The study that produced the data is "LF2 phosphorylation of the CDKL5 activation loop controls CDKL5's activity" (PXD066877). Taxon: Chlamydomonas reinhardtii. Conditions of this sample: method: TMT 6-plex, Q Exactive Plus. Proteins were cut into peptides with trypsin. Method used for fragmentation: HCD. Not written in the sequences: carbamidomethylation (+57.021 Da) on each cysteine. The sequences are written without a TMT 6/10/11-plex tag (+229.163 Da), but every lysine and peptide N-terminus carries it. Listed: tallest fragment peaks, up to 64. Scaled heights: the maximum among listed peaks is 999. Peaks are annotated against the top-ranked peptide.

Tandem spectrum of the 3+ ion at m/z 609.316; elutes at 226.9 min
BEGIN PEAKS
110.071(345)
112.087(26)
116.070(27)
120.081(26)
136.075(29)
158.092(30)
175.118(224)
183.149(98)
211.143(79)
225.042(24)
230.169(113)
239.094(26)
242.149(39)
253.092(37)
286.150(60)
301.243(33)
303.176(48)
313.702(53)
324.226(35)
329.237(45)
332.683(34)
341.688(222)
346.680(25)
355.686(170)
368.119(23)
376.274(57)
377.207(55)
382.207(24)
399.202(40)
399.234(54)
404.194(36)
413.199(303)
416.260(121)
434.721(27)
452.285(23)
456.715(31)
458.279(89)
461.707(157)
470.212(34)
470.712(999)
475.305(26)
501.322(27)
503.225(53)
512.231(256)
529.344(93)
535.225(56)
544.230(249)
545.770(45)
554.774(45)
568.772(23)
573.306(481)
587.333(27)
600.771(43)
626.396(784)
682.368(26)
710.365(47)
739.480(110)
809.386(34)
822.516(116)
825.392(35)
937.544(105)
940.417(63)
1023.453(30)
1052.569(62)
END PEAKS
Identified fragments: 175.118 is y1, 303.176 is y2, 416.260 is y3, 529.344 is y4, 626.396 is y5, 313.702 is y5^2, 739.480 is y6, 329.237 is b1, 458.279 is b2, 573.306 is b3, 710.365 is b4, 355.686 is b4^2, 825.392 is b5, 413.199 is b5^2, 940.417 is b6, 470.712 is b6^2, 544.230 is b7^2, 600.771 is b8^2, 158.092 is y1-NH3, 286.150 is y2-NH3, 399.234 is y3-NH3, 822.516 is y7-CH4SO, 937.544 is y8-CH4SO, 1052.569 is y9-CH4SO, 346.680 is b4-H2O^2, 404.194 is b5-H2O^2, 461.707 is b6-H2O^2, 1023.453 is b7-CH4SO, 535.225 is b7-H2O^2, 301.243 is a1, 682.368 is a4, 183.149 is LP-CO internal, 211.143 is LP internal, 242.149 is LQ internal, 253.092 is DH internal, 324.226 is LPI internal, 368.119 is DHD internal, 452.285 is PILQ internal, 110.071 is immonium H, 112.087 is immonium R-NH3, 230.169 is tag ion
Best candidate: VEDHDDM(ox)LPILQR - 99%
Modifications: oxidation on M7
Elemental formula: C75[13C]4H129N20[15N]O26S
Share of listed intensity explained: 82%
Backbone bonds with an ion: 12 of 12
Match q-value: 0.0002
From protein: Cilia- and flagella-associated protein 61 (CFAP61, A8IF44)
Protein positions: 174-186
Protein's organism: Chlamydomonas reinhardtii
Order taken from the database: none